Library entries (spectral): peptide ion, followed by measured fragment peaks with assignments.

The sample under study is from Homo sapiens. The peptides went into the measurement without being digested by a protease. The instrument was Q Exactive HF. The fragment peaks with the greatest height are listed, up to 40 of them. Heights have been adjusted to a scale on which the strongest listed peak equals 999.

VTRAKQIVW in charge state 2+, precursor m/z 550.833
1100.65 (111) "precursor+"
985.50 (23)
896.57 (208) "b8+"
868.57 (999) "a8+"
851.55 (215)
823.55 (37)
797.50 (523) "b7+"
783.48 (260)
779.47 (41)
769.50 (697) "a7+"
765.47 (23)
755.49 (47)
752.48 (94)
738.46 (41)
686.47 (54)
684.42 (367) "b6+"
672.45 (103)
666.41 (166) "b6-H2O+"
656.42 (24) "a6+"
655.43 (43)
556.36 (129) "b5+"
445.29 (34)
357.22 (19) "b3+"
304.17 (99) "y2+"
294.18 (21)
287.20 (30)
231.10 (18)
213.16 (23)
205.10 (216) "y1+"
200.14 (19)
188.07 (209)
185.17 (42)
166.09 (21)
159.09 (35) "imm(W)"
129.10 (75)
120.08 (39)
101.07 (49) "imm(Q)"
86.10 (219) "imm(L/I)"
84.08 (41) "imm(K-NH3)"
84.05 (29) "imm(Q-NH3)"
ID confidence: confident

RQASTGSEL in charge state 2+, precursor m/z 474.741
948.54 (397)
945.82 (42)
930.48 (57)
912.46 (67)
817.38 (752) "b8+"
799.37 (343) "b8-H2O+"
789.39 (444) "a8+"
688.34 (526) "b7+"
670.33 (476) "b7-H2O+"
660.34 (214) "a7+"
601.31 (560) "b6+"
551.35 (56)
544.28 (161) "b5+"
492.82 (45)
443.24 (101) "b4+"
356.20 (125) "b3+"
326.66 (78)
256.09 (67)
243.13 (408) "y2-H2O+"
217.08 (161) "internal SE"
215.13 (288)
209.50 (80)
201.12 (124)
199.07 (192) "internal SE-H2O"
197.13 (96)
189.09 (78) "internal ST"
173.09 (85)
145.06 (64) "internal GS"
136.08 (153)
132.10 (899) "y1+"
130.05 (81)
129.10 (117)
106.05 (63)
102.06 (564) "imm(E)"
86.10 (999) "imm(L/I)"
84.08 (114)
84.05 (160) "imm(E-H2O)"
74.06 (64) "imm(T)"
72.08 (173)
70.07 (156)
ID confidence: confident

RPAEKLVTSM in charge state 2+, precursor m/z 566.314
1132.63 (999)
1114.62 (128)
1096.60 (15)
1019.54 (87)
1000.58 (52)
982.57 (15) "b9+"
964.56 (22) "b9-H2O+"
895.54 (19) "b8+"
877.52 (55) "b8-H2O+"
867.54 (84) "a8+"
794.49 (129) "b7+"
778.46 (16)
766.50 (112) "a7+"
695.42 (49) "b6+"
582.34 (35) "b5+"
557.31 (28) "precursor-H2O++"
517.29 (26)
454.24 (23) "b4+"
397.75 (17) "b7++"
384.74 (21)
344.11 (22)
339.21 (21) "b6-H2O++"
338.14 (19) "y3+"
253.12 (16)
237.09 (55) "y2+"
231.06 (26)
229.08 (17)
223.11 (17)
189.09 (48)
182.08 (23)
166.09 (25)
157.11 (16)
150.06 (43) "y1+"
136.08 (25)
132.10 (15)
129.10 (41)
120.08 (58)
114.06 (16)
86.10 (66) "imm(L/I)"
84.08 (24) "imm(K-NH3)"
ID confidence: confident